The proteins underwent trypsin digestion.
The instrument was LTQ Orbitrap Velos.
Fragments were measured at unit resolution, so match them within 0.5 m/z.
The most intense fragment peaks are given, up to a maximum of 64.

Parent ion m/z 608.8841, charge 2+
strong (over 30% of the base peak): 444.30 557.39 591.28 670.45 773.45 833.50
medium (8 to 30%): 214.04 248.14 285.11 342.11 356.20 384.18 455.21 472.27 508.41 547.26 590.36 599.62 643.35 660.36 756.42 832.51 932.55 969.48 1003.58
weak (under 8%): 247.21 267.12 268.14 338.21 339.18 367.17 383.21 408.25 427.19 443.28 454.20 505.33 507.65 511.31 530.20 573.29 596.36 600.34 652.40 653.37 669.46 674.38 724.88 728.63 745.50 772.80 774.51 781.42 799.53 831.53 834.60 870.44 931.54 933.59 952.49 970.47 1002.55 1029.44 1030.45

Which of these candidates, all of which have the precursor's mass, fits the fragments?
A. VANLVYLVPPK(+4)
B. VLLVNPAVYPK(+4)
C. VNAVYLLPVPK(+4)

Answer C: VNAVYLLPVPK(+4). b and y ion matches: 8 for A, 2 for B and 15 for C.

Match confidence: 99%
Peaks accounted for:
y2+	248.14
y4+	444.30
y5+	557.39
y6+	670.45
y7+	833.50
y8+	932.55
y9+	1003.58
b2+	214.04
b3+	285.11
b4+	384.18
b5+	547.26
b6+	660.36
b7+	773.45
b8+	870.44
b9+	969.48
y4-NH3+	427.19
y6-H2O+	652.40
b3-H2O+	267.12
b3-NH3+	268.14
b4-NH3+	367.17
b5-NH3+	530.20
b6-NH3+	643.35
b7-NH3+	756.42
b9-NH3+	952.49
a4+	356.20
prec-H2O++	599.62
b7+ 13C	774.51
y7+ 13C	834.60
y8+ 13C	933.59
b9+ 13C	970.47